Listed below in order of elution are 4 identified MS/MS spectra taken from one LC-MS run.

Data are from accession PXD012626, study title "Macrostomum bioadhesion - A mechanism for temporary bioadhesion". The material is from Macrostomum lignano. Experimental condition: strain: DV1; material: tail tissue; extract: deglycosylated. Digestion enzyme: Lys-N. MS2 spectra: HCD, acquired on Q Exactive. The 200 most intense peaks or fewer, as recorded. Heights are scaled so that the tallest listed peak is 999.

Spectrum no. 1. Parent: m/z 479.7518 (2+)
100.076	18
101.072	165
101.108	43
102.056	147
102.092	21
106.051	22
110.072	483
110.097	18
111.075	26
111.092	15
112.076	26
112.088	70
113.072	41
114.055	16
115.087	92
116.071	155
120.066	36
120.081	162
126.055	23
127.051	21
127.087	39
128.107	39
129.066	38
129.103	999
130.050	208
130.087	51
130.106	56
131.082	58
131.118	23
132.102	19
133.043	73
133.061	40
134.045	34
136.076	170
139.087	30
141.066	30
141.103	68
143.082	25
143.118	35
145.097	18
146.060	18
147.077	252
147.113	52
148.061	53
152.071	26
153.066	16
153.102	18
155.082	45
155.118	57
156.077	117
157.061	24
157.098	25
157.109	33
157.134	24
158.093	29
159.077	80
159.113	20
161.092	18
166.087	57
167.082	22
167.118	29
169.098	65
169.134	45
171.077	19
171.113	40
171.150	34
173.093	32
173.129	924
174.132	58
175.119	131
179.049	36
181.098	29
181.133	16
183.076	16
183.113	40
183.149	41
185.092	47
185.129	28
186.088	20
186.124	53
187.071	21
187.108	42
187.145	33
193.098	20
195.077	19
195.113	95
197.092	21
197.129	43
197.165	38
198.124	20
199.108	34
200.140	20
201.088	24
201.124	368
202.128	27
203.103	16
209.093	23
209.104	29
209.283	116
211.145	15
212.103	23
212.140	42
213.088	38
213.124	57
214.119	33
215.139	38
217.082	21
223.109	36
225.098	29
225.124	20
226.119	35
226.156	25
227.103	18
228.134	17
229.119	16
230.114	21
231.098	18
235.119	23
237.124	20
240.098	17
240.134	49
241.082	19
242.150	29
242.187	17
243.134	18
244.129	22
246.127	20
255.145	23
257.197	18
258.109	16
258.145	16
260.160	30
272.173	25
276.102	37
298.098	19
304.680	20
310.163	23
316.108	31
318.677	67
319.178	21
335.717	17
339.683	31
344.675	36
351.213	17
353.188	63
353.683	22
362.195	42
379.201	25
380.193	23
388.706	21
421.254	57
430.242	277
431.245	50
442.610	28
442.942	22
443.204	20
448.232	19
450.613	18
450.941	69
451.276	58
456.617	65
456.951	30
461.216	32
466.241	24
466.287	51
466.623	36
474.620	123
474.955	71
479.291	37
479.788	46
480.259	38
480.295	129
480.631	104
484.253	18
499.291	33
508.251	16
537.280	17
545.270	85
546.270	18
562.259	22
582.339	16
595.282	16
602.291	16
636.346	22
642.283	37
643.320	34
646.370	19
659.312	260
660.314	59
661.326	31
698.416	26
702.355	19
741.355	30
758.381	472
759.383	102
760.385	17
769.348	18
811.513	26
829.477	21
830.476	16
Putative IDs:
* TVVNDGTRP [0.99]
Mods: none
Bond coverage: 6 of 8
Precursor neutral mass: 957.489 Da
Order not shown by the fragments: T1-V2, G6-T7
What each peak is:
m/z 116.071: y1
m/z 272.173: y2
m/z 430.242: y4
m/z 545.270: y5
m/z 659.312: y6
m/z 758.381: y7
m/z 201.124: b2
m/z 255.145: y2-NH3
m/z 642.283: y6-NH3
m/z 741.355: y7-NH3
m/z 183.113: b2-H2O
m/z 173.129: a2
m/z 112.088: imm. R-NH3
m/z 174.132: a2 iso1
m/z 202.128: b2 iso1
m/z 431.245: y4 iso1
m/z 546.270: y5 iso1
m/z 660.314: y6 iso1
m/z 759.383: y7 iso1
m/z 760.385: y7 iso2

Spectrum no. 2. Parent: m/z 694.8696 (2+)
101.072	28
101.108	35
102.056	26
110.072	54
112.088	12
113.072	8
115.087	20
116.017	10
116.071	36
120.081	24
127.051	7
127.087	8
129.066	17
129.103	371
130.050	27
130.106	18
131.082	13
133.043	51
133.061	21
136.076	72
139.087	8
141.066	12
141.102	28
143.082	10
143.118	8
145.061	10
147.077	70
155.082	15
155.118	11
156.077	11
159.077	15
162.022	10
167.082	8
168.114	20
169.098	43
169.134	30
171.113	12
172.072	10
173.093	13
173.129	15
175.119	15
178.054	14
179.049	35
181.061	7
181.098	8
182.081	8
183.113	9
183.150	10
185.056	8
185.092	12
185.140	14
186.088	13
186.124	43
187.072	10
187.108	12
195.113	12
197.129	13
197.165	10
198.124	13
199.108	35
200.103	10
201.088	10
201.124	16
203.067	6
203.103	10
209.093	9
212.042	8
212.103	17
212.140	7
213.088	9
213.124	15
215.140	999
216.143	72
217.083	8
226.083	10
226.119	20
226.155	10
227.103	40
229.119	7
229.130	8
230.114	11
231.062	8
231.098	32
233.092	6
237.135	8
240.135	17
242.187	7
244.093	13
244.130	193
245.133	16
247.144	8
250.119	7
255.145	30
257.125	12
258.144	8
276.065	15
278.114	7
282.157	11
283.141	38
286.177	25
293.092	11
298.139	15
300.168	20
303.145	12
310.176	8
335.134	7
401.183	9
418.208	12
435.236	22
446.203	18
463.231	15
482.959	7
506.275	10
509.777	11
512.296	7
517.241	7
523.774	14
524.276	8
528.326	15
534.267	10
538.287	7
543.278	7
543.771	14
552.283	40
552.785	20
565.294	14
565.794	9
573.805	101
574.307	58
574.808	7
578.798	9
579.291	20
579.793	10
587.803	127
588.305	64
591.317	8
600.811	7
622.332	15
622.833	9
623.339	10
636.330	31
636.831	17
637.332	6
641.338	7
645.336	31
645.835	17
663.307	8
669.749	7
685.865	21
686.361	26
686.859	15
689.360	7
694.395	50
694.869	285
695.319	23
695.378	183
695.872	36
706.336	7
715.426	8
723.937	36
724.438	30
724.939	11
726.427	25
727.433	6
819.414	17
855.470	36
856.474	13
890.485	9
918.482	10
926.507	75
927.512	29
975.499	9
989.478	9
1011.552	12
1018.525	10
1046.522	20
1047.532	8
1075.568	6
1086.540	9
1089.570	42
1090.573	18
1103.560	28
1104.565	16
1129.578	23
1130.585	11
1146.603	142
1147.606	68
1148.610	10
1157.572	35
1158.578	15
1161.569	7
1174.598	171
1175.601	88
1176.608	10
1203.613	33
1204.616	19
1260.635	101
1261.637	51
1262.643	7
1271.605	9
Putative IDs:
* KGNYAERVGAGAPV [0.99]
Mods: none
Bond coverage: 13 of 13
Precursor neutral mass: 1387.725 Da
Order not shown by the fragments: none
What each peak is:
m/z 215.140: y2
m/z 286.177: y3
m/z 726.427: y8
m/z 855.470: y9
m/z 926.507: y10
m/z 1089.570: y11
m/z 1203.613: y12
m/z 1260.635: y13
m/z 186.124: b2
m/z 300.168: b3
m/z 463.231: b4
m/z 534.267: b5
m/z 663.307: b6
m/z 819.414: b7
m/z 918.482: b8
m/z 975.499: b9
m/z 523.774: b10^2+
m/z 1103.560: b11
m/z 552.283: b11^2+
m/z 1174.598: b12
m/z 587.803: b12^2+
m/z 636.330: b13^2+
m/z 197.129: y2-H2O
m/z 168.114: b2-H2O
m/z 169.098: b2-NH3
m/z 282.157: b3-H2O
m/z 283.141: b3-NH3
m/z 446.203: b4-NH3
m/z 517.241: b5-NH3
m/z 1086.540: b11-NH3
m/z 543.278: b11-H2O^2+
m/z 543.771: b11-NH3^2+
m/z 1157.572: b12-NH3
m/z 578.798: b12-H2O^2+
m/z 579.291: b12-NH3^2+
m/z 101.108: a1
m/z 435.236: a4
m/z 506.275: a5
m/z 890.485: a8
m/z 1075.568: a11
m/z 1146.603: a12
m/z 685.865: prec-H2O^2+
m/z 686.361: prec-NH3^2+
m/z 694.869: prec^2+
m/z 101.072: GA-CO internal
m/z 129.066: GA internal
m/z 172.072: GN internal
m/z 173.093: AE-CO internal
m/z 186.088: GAG internal
m/z 200.103: AGA internal
m/z 201.088: AE internal
m/z 226.119: GAP internal
m/z 250.119: NY-CO internal
m/z 257.125: GAGA internal
m/z 278.114: NY internal
m/z 335.134: GNY internal
m/z 102.056: imm. E
m/z 112.088: imm. R-NH3
m/z 136.076: imm. Y
m/z 216.143: y2 iso1
m/z 524.276: b10^2+ iso1
m/z 552.785: b11^2+ iso1
m/z 579.793: b12-NH3^2+ iso1
m/z 588.305: b12^2+ iso1
m/z 636.831: b13^2+ iso1
m/z 637.332: b13^2+ iso2
m/z 686.859: prec-NH3^2+ iso1
m/z 727.433: y8 iso1
m/z 856.474: y9 iso1
m/z 927.512: y10 iso1
m/z 1090.573: y11 iso1
m/z 1104.565: b11 iso1
m/z 1147.606: a12 iso1
m/z 1148.610: a12 iso2
m/z 1158.578: b12-NH3 iso1
m/z 1175.601: b12 iso1
m/z 1176.608: b12 iso2
m/z 1204.616: y12 iso1
m/z 1261.637: y13 iso1
m/z 1262.643: y13 iso2

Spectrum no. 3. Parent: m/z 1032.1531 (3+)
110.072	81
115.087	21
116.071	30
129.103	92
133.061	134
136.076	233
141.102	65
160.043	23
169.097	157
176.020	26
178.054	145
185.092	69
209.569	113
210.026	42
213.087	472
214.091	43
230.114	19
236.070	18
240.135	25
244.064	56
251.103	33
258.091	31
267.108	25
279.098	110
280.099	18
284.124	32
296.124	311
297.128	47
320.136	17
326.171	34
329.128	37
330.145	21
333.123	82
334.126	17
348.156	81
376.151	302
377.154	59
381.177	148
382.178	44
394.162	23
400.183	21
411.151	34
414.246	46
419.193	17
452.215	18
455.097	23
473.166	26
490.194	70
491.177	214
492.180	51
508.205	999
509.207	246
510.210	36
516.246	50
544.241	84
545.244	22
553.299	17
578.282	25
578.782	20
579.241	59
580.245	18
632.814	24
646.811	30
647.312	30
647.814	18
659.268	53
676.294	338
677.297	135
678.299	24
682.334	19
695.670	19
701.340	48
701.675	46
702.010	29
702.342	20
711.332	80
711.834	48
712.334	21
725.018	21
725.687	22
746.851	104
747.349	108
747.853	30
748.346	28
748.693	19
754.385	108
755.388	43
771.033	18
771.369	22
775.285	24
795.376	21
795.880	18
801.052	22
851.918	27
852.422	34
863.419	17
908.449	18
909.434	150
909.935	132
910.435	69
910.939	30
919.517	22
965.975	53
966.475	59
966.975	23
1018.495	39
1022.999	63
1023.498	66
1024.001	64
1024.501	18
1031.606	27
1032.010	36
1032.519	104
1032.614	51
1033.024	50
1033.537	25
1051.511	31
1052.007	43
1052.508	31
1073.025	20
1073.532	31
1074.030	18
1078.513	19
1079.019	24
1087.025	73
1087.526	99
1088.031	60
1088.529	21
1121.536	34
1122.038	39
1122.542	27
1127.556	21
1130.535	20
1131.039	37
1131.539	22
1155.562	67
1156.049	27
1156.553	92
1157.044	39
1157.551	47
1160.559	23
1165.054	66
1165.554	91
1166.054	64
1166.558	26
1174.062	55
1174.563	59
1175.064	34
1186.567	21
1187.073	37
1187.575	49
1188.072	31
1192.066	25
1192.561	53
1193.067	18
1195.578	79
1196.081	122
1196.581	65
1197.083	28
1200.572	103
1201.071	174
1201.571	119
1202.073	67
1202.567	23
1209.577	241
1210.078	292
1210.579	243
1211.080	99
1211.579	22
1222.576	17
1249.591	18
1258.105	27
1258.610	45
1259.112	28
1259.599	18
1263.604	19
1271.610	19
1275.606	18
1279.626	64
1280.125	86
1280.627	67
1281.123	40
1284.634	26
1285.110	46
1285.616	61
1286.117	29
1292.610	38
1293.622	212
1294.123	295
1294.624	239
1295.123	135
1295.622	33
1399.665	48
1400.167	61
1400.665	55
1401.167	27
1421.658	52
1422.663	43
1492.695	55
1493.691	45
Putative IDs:
* KERPQDTYHHEAPLDLNGASSAPAPDYN via the M+1 peak [0.99]
Mods: none
Bond coverage: 22 of 27
Precursor neutral mass: 3093.437 Da (M+1 peak)
Order not shown by the fragments: K1-R3, P4-D6, T7-Y8
What each peak is:
m/z 133.061: y1
m/z 296.124: y2
m/z 411.151: y3
m/z 508.205: y4
m/z 579.241: y5
m/z 676.294: y6
m/z 414.246: b3
m/z 754.385: b6
m/z 1018.495: b8
m/z 1155.562: b9
m/z 578.282: b9^2+
m/z 1292.610: b10
m/z 646.811: b10^2+
m/z 1421.658: b11
m/z 711.332: b11^2+
m/z 1492.695: b12
m/z 746.851: b12^2+
m/z 795.376: b13^2+
m/z 851.918: b14^2+
m/z 909.434: b15^2+
m/z 965.975: b16^2+
m/z 1022.999: b17^2+
m/z 1051.511: b18^2+
m/z 1087.025: b19^2+
m/z 1130.535: b20^2+
m/z 1174.062: b21^2+
m/z 1209.577: b22^2+
m/z 1258.105: b23^2+
m/z 1293.622: b24^2+
m/z 1399.665: b26^2+
m/z 279.098: y2-NH3
m/z 490.194: y4-H2O
m/z 491.177: y4-NH3
m/z 659.268: y6-NH3
m/z 240.135: b2-H2O
m/z 1078.513: b19-NH3^2+
m/z 1121.536: b20-H2O^2+
m/z 1165.054: b21-H2O^2+
m/z 1200.572: b22-H2O^2+
m/z 1201.071: b22-NH3^2+
m/z 1249.591: b23-NH3^2+
m/z 1285.110: b24-NH3^2+
m/z 1127.556: a9
m/z 141.102: AP-CO internal
m/z 169.097: AP internal
m/z 185.092: PD-CO internal
m/z 213.087: PD internal
m/z 267.108: HE internal
m/z 284.124: APD internal
m/z 326.171: PLD internal
m/z 376.151: PDY internal
m/z 381.177: PAPD internal
m/z 400.183: DLNG internal
m/z 544.241: PAPDY internal
m/z 553.299: PLDLN internal
m/z 110.072: imm. H
m/z 136.076: imm. Y
m/z 214.091: PD internal iso1
m/z 280.099: y2-NH3 iso1
m/z 297.128: y2 iso1
m/z 377.154: PDY internal iso1
m/z 382.178: PAPD internal iso1
m/z 492.180: y4-NH3 iso1
m/z 509.207: y4 iso1
m/z 510.210: y4 iso2
m/z 545.244: PAPDY internal iso1
m/z 578.782: b9^2+ iso1
m/z 580.245: y5 iso1
m/z 647.312: b10^2+ iso1
m/z 647.814: b10^2+ iso2
m/z 677.297: y6 iso1
m/z 678.299: y6 iso2
m/z 711.834: b11^2+ iso1
m/z 712.334: b11^2+ iso2
m/z 747.349: b12^2+ iso1
m/z 747.853: b12^2+ iso2
m/z 755.388: b6 iso1
m/z 795.880: b13^2+ iso1
m/z 852.422: b14^2+ iso1
m/z 909.935: b15^2+ iso1
m/z 910.435: b15^2+ iso2
m/z 910.939: b15^2+ iso3
m/z 966.475: b16^2+ iso1
m/z 966.975: b16^2+ iso2
m/z 1023.498: b17^2+ iso1
m/z 1024.001: b17^2+ iso2
m/z 1024.501: b17^2+ iso3
m/z 1052.007: b18^2+ iso1
m/z 1052.508: b18^2+ iso2
m/z 1079.019: b19-NH3^2+ iso1
m/z 1087.526: b19^2+ iso1
m/z 1088.031: b19^2+ iso2
m/z 1088.529: b19^2+ iso3
m/z 1122.038: b20-H2O^2+ iso1
m/z 1122.542: b20-H2O^2+ iso2
m/z 1131.039: b20^2+ iso1
m/z 1131.539: b20^2+ iso2
m/z 1165.554: b21-H2O^2+ iso1
m/z 1166.054: b21-H2O^2+ iso2
m/z 1166.558: b21-H2O^2+ iso3
m/z 1174.563: b21^2+ iso1
m/z 1175.064: b21^2+ iso2
m/z 1201.571: b22-NH3^2+ iso1
m/z 1202.073: b22-NH3^2+ iso2
m/z 1202.567: b22-NH3^2+ iso3
m/z 1210.078: b22^2+ iso1
m/z 1210.579: b22^2+ iso2
m/z 1211.080: b22^2+ iso3
m/z 1258.610: b23^2+ iso1
m/z 1259.112: b23^2+ iso2
m/z 1285.616: b24-NH3^2+ iso1
m/z 1286.117: b24-NH3^2+ iso2
m/z 1294.123: b24^2+ iso1
m/z 1294.624: b24^2+ iso2
m/z 1295.123: b24^2+ iso3
m/z 1400.167: b26^2+ iso1
m/z 1400.665: b26^2+ iso2
m/z 1401.167: b26^2+ iso3
m/z 1422.663: b11 iso1
m/z 1493.691: b12 iso1

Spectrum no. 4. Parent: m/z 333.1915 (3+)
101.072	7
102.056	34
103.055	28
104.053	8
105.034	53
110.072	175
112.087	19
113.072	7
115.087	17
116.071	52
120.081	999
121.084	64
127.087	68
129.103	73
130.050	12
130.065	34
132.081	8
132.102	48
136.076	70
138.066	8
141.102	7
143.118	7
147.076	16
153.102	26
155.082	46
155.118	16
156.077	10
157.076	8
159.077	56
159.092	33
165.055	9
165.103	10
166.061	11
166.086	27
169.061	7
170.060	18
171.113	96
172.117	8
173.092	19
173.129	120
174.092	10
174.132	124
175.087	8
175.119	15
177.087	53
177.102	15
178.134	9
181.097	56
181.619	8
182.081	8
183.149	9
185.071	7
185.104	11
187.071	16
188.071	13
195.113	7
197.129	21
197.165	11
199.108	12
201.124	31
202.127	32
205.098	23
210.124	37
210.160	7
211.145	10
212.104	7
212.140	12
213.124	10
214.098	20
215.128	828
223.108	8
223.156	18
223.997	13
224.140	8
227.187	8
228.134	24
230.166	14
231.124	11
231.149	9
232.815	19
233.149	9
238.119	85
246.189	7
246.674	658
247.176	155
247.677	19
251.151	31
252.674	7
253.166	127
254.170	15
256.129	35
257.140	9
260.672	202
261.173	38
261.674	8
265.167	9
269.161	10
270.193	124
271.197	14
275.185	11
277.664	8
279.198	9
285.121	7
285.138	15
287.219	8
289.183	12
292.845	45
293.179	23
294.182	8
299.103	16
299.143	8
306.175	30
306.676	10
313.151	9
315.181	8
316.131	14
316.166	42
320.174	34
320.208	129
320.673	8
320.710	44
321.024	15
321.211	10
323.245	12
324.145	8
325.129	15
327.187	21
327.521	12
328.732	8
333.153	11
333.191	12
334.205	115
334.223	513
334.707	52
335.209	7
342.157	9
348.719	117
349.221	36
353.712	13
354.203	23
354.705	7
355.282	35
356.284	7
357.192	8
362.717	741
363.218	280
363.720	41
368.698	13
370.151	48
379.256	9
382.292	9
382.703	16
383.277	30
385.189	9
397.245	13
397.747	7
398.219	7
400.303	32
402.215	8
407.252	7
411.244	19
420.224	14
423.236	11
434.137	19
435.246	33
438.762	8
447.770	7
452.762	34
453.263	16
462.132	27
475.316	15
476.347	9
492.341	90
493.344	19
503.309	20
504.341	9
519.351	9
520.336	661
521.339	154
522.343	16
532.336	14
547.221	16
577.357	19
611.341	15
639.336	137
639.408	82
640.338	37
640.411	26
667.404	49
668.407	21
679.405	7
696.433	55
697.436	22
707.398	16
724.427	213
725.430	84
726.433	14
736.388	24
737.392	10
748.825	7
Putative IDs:
* IRIHFGPTG [0.99]
Mods: none
Bond coverage: 6 of 8
Precursor neutral mass: 996.553 Da
Order not shown by the fragments: I1-R2, T8-G9
What each peak is:
m/z 177.087: y2
m/z 270.193: b2
m/z 383.277: b3
m/z 520.336: b4
m/z 260.672: b4^2+
m/z 667.404: b5
m/z 724.427: b6
m/z 362.717: b6^2+
m/z 411.244: b7^2+
m/z 159.077: y2-H2O
m/z 256.129: y3-H2O
m/z 313.151: y4-H2O
m/z 299.143: y6-H2O^2+
m/z 253.166: b2-NH3
m/z 127.087: b2-NH3^2+
m/z 503.309: b4-NH3
m/z 707.398: b6-NH3
m/z 353.712: b6-H2O^2+
m/z 354.203: b6-NH3^2+
m/z 452.762: b8-H2O^2+
m/z 355.282: a3
m/z 492.341: a4
m/z 639.408: a5
m/z 696.433: a6
m/z 327.187: prec-H2O^3+
m/z 333.191: prec^3+
m/z 155.082: GP internal
m/z 171.113: PT-CO internal
m/z 177.102: FG-CO internal
m/z 181.097: PT-H2O internal
m/z 199.108: PT internal
m/z 205.098: FG internal
m/z 223.156: IH-CO internal
m/z 251.151: IH internal
m/z 342.157: HFG internal
m/z 398.219: IHF internal
m/z 407.252: RIH internal
m/z 110.072: imm. H
m/z 112.087: imm. R-NH3
m/z 120.081: imm. F
m/z 121.084: imm. F iso1
m/z 172.117: PT-CO internal iso1
m/z 254.170: b2-NH3 iso1
m/z 261.173: b4^2+ iso1
m/z 261.674: b4^2+ iso2
m/z 271.197: b2 iso1
m/z 327.521: prec-H2O^3+ iso1
m/z 354.705: b6-NH3^2+ iso1
m/z 356.284: a3 iso1
m/z 363.218: b6^2+ iso1
m/z 363.720: b6^2+ iso2
m/z 453.263: b8-H2O^2+ iso1
m/z 493.344: a4 iso1
m/z 521.339: b4 iso1
m/z 522.343: b4 iso2
m/z 640.411: a5 iso1
m/z 668.407: b5 iso1
m/z 697.436: a6 iso1
m/z 725.430: b6 iso1
m/z 726.433: b6 iso2